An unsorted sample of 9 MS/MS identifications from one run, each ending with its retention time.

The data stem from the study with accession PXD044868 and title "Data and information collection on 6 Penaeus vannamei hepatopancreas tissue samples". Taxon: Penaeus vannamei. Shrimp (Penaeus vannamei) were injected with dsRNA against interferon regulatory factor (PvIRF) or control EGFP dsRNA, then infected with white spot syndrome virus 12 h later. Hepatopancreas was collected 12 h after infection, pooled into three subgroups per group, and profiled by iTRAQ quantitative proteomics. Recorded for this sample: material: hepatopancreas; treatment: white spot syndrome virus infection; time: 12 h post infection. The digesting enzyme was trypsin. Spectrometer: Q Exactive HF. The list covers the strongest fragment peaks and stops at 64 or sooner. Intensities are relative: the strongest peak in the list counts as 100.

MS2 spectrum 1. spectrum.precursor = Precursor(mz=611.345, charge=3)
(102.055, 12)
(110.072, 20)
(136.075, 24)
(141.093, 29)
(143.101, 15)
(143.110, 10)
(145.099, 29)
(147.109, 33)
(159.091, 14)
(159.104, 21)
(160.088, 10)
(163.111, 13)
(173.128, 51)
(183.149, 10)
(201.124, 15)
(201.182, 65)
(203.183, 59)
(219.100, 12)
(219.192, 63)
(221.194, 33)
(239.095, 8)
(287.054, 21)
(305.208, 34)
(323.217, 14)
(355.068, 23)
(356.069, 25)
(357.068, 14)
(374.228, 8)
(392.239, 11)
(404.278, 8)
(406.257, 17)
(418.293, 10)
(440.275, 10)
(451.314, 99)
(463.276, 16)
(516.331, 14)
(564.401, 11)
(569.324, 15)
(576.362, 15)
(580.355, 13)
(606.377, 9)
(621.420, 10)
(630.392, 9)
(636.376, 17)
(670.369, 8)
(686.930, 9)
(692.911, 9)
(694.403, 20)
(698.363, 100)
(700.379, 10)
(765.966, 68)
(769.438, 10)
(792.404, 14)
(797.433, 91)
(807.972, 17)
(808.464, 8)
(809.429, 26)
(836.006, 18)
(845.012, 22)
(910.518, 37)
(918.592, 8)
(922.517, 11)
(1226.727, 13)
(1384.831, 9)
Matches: {"[+304.2054]-TYEVLIDNEK[+304.2054]": "99%"}
Interpreted peaks: 698.363 b_3 | 451.314 y_1 | 797.433 b_4 | 910.518 b_5 | 809.429 y_4 | 136.075 imm. Y | 694.403 y_3 | 406.257 b_1 | 569.324 b_2 | 792.404 y_4-NH3 | 580.355 y_2 | 102.055 imm. E | 922.517 y_5 | 769.438 a_4 | 670.369 a_3
Elution time: 39.7 minutes

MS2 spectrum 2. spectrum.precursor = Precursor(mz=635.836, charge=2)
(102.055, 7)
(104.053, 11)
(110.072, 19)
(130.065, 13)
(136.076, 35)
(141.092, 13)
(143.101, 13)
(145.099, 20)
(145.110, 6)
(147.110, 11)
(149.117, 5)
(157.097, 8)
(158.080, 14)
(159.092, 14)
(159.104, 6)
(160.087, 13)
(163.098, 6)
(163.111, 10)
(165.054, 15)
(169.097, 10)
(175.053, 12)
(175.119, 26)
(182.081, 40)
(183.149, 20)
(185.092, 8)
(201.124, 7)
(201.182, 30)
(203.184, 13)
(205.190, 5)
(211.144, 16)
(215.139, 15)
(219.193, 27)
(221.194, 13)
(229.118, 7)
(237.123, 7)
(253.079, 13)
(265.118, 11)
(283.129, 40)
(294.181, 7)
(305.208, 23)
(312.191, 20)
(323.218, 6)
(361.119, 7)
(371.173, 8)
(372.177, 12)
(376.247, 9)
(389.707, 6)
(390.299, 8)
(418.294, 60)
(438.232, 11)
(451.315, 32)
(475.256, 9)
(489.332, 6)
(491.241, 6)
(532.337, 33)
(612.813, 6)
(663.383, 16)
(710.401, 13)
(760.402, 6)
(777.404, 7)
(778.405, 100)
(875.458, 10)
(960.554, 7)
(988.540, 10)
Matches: {"[+304.2054]-INMDPLTY": "99%"}
Interpreted peaks: 778.405 b_4 | 418.294 b_1 | 182.081 y_1 | 283.129 y_2 | 136.076 imm. Y | 532.337 b_2 | 312.191 int PLT | 663.383 b_3 | 265.118 y_2-H2O | 104.053 imm. M | 875.458 b_5 | 988.540 b_6 | 475.256 y_4-H2O | 390.299 a_1 | 361.119 int NMD | 294.181 int PLT-H2O | 760.402 b_4-H2O
Elution time: 51.2 minutes

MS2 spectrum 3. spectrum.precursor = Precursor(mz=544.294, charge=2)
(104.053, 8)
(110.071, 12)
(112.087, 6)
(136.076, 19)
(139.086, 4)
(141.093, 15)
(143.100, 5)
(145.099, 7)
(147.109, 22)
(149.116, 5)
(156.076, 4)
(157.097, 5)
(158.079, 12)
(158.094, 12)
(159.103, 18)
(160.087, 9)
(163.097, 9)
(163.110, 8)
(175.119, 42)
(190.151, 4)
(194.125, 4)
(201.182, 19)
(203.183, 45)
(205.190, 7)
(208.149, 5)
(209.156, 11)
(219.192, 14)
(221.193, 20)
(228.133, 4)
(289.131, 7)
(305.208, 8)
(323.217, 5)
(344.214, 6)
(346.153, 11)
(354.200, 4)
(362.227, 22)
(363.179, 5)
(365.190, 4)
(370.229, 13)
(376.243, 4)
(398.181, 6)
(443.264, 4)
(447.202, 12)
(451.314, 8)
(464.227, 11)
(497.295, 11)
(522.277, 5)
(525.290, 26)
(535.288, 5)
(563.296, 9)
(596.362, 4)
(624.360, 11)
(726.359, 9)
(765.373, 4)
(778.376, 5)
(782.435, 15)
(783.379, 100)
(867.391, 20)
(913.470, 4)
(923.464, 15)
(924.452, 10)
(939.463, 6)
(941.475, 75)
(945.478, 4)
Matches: {"[+304.2054]-GYVTGMR": "99%"}
Interpreted peaks: 175.119 y_1 | 525.290 b_2 | 362.227 b_1 | 136.076 imm. Y | 782.435 b_5 | 447.202 y_4-NH3 | 158.094 y_1-NH3 | 497.295 a_2 | 624.360 b_3 | 464.227 y_4 | 346.153 y_3-NH3 | 726.359 y_6 | 563.296 y_5 | 104.053 imm. M | 289.131 y_2-NH3 | 112.087 imm. R-NH3 | 535.288 precursor-H2O(2+) | 363.179 y_3 | 913.470 b_6 | 596.362 a_3
Elution time: 26.2 minutes

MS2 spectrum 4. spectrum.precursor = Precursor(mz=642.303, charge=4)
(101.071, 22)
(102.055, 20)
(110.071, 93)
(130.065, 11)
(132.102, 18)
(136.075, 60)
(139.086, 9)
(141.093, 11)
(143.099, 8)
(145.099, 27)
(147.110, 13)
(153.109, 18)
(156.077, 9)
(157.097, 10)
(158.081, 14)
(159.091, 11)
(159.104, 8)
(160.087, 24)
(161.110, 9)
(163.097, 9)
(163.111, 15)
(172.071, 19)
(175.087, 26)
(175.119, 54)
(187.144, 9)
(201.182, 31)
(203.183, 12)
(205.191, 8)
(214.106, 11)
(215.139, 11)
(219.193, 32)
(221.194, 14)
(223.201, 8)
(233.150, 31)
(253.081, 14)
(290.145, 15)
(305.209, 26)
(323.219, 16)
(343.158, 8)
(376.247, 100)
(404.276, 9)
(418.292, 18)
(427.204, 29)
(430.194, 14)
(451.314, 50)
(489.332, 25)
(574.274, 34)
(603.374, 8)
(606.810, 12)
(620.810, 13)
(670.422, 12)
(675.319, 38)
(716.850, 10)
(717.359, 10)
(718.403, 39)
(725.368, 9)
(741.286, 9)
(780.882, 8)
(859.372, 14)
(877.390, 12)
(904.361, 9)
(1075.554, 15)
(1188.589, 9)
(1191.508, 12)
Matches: {"[+304.2054]-AINDLEDHYGQEW[+15.9949]TFHDR": "90%"}
Interpreted peaks: 376.247 b_1 | 110.071 imm. H | 136.075 imm. Y | 175.119 y_1 | 718.403 b_4 | 675.319 y_5 | 574.274 y_4 | 427.204 y_3 | 489.332 b_2 | 101.071 imm. Q | 102.055 imm. E | 1075.554 b_7 | 290.145 y_2 | 430.194 y_6-H2O(2+) | 877.390 y_6 | 606.810 b_8(2+) | 1191.508 y_9 | 214.106 y_3(2+) | 159.091 imm. W | 716.850 b_10(2+) | 780.882 b_11(2+) | 343.158 int IND | 603.374 b_3
Elution time: 39.9 minutes

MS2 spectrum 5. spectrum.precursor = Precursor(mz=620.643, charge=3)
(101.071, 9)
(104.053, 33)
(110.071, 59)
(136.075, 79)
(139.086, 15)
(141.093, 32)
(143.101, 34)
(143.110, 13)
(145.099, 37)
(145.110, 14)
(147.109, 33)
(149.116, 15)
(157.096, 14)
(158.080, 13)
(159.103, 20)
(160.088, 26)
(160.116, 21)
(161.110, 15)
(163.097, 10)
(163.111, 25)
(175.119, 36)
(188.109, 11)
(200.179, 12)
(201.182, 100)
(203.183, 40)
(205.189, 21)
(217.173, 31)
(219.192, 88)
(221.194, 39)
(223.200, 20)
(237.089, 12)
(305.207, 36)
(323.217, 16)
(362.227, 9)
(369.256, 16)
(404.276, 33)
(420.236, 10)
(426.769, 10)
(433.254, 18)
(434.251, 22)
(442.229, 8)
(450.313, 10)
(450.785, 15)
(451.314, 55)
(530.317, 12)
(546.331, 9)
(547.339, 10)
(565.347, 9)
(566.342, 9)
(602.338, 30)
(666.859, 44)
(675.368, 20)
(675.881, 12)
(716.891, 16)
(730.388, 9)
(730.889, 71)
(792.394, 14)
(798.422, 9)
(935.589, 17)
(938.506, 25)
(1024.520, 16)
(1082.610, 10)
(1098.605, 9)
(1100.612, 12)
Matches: {"[+304.2054]-K[+304.2054]YSSEEQYMS": "98%"}
Interpreted peaks: 136.075 imm. Y | 730.889 b_7(2+) | 666.859 b_6(2+) | 305.207 tag ion | 104.053 imm. M | 602.338 b_5(2+) | 369.256 b_1(2+) | 450.785 b_2(2+) | 237.089 y_2 | 101.071 imm. Q
Elution time: 29.0 minutes

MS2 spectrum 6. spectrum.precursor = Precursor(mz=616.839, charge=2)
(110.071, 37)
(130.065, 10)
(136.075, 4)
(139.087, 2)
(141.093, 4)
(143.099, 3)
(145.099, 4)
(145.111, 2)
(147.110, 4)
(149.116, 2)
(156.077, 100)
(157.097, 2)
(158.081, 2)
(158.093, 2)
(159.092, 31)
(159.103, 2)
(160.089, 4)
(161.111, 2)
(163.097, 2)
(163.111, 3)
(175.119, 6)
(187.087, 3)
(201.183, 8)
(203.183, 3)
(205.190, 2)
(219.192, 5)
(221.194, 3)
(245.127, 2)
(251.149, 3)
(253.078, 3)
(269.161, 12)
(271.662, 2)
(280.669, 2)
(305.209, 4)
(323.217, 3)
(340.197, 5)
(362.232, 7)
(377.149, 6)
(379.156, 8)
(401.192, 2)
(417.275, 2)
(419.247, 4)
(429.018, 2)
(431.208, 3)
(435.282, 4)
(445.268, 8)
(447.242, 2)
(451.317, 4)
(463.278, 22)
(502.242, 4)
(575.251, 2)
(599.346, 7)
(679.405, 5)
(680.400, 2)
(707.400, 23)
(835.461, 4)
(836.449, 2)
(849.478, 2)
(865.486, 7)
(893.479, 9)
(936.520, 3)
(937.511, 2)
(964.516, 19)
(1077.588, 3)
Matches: {"[+304.2054]-GTPFWAIH": "99%"}
Interpreted peaks: 156.077 y_1 | 110.071 imm. H | 159.092 imm. W | 707.400 b_4 | 463.278 b_2 | 964.516 b_6 | 269.161 y_2 | 893.479 b_5 | 445.268 b_2-H2O | 362.232 b_1 | 865.486 a_5 | 679.405 a_4 | 340.197 y_3 | 305.209 tag ion | 435.282 a_2 | 502.242 int PFWA | 431.208 int PFW | 251.149 y_2-H2O | 936.520 a_6 | 1077.588 b_7 | 245.127 int PF
Elution time: 45.8 minutes

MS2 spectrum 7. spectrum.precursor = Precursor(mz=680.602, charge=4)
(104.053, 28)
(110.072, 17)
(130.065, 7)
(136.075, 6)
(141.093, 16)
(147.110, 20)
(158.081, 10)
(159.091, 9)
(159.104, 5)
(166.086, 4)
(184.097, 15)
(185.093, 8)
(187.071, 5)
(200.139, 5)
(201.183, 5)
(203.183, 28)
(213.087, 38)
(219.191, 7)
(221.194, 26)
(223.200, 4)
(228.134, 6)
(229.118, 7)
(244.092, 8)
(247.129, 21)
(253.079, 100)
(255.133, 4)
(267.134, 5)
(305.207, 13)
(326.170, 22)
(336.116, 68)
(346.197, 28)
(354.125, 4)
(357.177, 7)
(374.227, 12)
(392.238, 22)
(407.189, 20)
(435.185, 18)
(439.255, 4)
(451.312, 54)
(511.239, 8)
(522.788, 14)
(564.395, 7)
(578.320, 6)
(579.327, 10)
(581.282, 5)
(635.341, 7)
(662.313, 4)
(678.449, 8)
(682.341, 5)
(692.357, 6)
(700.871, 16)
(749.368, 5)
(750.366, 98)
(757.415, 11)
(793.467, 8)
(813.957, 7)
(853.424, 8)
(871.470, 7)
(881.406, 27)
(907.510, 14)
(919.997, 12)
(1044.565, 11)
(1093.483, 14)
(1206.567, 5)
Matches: {"[+304.2054]-SWGDMPDLINELHNDNIK[+304.2054]": "99%"}
Interpreted peaks: 750.366 b_4 | 451.312 y_1 | 213.087 int PD | 104.053 imm. M | 881.406 b_5 | 392.238 b_1 | 326.170 int PDL | 110.072 imm. H | 700.871 y_9(2+) | 522.788 y_6(2+) | 907.510 y_5 | 1093.483 b_7 | 919.997 y_13(2+) | 757.415 y_10(2+) | 1044.565 y_6 | 579.327 y_7(2+) | 159.091 imm. W | 244.092 int NE | 185.093 int PD-CO | 793.467 y_4 | 678.449 y_3 | 357.177 int INE | 635.341 b_3 | 229.118 int DL | 813.957 y_11(2+) | 564.395 y_2 | 871.470 y_12(2+) | 692.357 y_9-NH3(2+) | 228.134 int IN | 578.320 b_2 | 1206.567 b_8 | 200.139 int IN-CO | 439.255 int PDLI
Elution time: 53.1 minutes

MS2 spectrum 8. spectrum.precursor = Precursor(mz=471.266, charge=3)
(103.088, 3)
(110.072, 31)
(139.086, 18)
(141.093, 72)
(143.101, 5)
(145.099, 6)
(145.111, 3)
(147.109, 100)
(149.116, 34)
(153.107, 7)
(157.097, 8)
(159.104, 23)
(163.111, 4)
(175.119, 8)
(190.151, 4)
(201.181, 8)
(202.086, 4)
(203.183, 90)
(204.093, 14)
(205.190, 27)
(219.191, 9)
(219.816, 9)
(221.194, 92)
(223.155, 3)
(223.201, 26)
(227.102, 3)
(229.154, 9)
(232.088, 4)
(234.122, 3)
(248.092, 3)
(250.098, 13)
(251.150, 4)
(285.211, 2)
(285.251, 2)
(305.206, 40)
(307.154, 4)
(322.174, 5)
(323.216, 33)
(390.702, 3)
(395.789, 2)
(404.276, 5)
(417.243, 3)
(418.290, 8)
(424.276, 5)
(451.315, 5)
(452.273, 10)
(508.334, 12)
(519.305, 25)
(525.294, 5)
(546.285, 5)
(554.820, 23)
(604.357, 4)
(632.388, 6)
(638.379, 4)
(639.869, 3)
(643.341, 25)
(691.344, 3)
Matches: {"[+304.2054]-VDLHPEIER": "99%"}
Interpreted peaks: 110.072 imm. H | 643.341 y_5 | 519.305 b_2 | 554.820 b_7(2+) | 175.119 y_1 | 632.388 b_3 | 404.276 b_1 | 322.174 y_5(2+) | 546.285 y_4 | 390.702 y_6(2+) | 417.243 y_3
Elution time: 30.1 minutes

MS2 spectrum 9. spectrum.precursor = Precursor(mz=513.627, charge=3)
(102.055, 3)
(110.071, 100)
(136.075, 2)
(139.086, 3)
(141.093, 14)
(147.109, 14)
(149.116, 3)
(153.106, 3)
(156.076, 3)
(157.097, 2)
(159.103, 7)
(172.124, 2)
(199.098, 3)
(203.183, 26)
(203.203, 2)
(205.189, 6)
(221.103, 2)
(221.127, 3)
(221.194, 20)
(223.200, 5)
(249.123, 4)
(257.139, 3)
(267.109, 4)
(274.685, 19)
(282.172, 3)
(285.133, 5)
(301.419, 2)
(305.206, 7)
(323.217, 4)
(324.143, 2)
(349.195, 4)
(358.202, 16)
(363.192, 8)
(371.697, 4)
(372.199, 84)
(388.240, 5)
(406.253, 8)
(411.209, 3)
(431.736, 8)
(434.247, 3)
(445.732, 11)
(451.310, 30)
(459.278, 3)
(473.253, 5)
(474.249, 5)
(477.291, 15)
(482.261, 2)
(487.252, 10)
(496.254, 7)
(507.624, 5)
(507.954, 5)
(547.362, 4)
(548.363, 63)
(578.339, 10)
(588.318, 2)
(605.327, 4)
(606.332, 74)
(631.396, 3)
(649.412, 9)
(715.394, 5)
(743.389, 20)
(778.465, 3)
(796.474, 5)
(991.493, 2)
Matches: {"[+304.2054]-TAEHFTPK[+304.2054]": "99%"}
Interpreted peaks: 110.071 imm. H | 372.199 b_4(2+) | 606.332 b_3 | 548.363 y_2 | 451.310 y_1 | 743.389 b_4 | 274.685 y_2(2+) | 477.291 b_2 | 445.732 b_5(2+) | 487.252 b_6-H2O(2+) | 578.339 a_3 | 649.412 y_3 | 363.192 b_4-H2O(2+) | 406.253 b_1 | 496.254 b_6(2+) | 305.206 tag ion | 507.954 precursor-NH3(3+) | 796.474 y_4 | 715.394 a_4 | 285.133 int HF | 507.624 precursor-H2O(3+) | 459.278 b_2-H2O | 778.465 y_4-H2O | 257.139 int HF-CO | 631.396 y_3-H2O | 102.055 imm. E | 588.318 b_3-H2O | 991.493 b_6
Elution time: 23.4 minutes